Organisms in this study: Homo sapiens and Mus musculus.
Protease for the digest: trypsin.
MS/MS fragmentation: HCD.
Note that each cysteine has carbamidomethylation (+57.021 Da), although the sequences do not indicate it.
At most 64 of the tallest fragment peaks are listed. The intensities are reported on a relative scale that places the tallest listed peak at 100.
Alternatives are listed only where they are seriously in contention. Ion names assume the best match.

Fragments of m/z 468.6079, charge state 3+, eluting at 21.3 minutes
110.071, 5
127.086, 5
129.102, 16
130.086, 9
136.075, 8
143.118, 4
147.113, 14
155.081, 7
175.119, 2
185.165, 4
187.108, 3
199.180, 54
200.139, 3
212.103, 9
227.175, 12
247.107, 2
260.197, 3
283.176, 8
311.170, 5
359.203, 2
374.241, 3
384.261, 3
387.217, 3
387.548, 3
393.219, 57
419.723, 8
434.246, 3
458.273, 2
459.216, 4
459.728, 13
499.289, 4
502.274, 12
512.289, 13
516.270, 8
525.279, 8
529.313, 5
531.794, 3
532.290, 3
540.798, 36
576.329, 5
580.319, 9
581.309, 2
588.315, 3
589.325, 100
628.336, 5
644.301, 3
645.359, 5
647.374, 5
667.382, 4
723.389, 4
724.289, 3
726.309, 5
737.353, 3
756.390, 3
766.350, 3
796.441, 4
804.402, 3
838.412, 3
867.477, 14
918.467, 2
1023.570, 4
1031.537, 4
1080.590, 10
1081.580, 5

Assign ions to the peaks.
- y12++, 589.325
- y12+++, 393.219
- a2, 199.180
- y11++, 540.798
- y1-H2O, 129.102
- y1, 147.113
- y8, 867.477
- y10++, 512.289
- b2, 227.175
- y11, 1080.590
- y1-NH3, 130.086
- y12-H2O++, 580.319
- internal-PGG, 212.103
- internal-PG, 155.081
- immonium H, 110.071
- internal-PG-CO, 127.086
- internal-PGGV, 311.170
- y10, 1023.570
- y7, 796.441
- y11-NH3++, 532.290
- y4, 374.241
- y2, 260.197
- y11-H2O++, 531.794
- y8++, 434.246

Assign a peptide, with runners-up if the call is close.
IIPGGVAERHGGLK
Confidence in the match: very high, 99%
Lower-ranked matches: -